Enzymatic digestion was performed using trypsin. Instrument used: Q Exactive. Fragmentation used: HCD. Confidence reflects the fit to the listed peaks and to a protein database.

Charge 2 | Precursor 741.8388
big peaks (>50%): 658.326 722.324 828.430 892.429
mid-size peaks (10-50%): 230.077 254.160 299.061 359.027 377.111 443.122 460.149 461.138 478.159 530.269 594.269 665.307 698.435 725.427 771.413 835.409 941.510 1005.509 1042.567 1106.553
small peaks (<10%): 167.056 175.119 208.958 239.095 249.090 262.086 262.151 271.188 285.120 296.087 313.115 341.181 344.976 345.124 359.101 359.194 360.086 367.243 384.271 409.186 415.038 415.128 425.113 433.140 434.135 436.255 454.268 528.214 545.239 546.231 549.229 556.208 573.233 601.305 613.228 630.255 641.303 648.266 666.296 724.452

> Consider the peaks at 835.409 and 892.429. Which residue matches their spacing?
Observed difference: 57.020. Matching residue: glycine (G). Residue mass: 57.021.

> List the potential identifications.
DNM[+15.9949]TIGIGAGQM[+15.9949]SR, 99%

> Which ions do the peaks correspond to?
* 175.119 = y1
* 230.077 = b2
* 249.090 = int M[+15.9949]T
* 262.086 = int NM[+15.9949]
* 262.151 = y2
* 313.115 = b3-CH4SO
* 359.101 = b3-H2O
* 360.086 = b3-NH3
* 377.111 = b3
* 409.186 = y3
* 460.149 = b4-H2O
* 461.138 = b4-NH3
* 478.159 = b4
* 530.269 = y5-CH4SO
* 573.233 = b5-H2O
* 594.269 = y5
* 601.305 = y6-CH4SO
* 630.255 = b6-H2O
* 648.266 = b6
* 658.326 = y7-CH4SO
* 665.307 = y6
* 722.324 = y7
* 771.413 = y8-CH4SO
* 828.430 = y9-CH4SO
* 835.409 = y8
* 892.429 = y9
* 941.510 = y10-CH4SO
* 1005.509 = y10
* 1042.567 = y11-CH4SO
* 1106.553 = y11

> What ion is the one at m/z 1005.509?
For m/z 1005.509, the assignment is y10: the last 10 residues (IGIGAGQMSR), charge 1+.

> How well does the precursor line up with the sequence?
The m/z calculates to 741.8374, so the error is +1.9 ppm.

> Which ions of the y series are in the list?
y1, y2, y3, y5, y6, y7, y8, y9, y10 and y11.

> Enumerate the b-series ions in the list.
b2, b3, b4 and b6.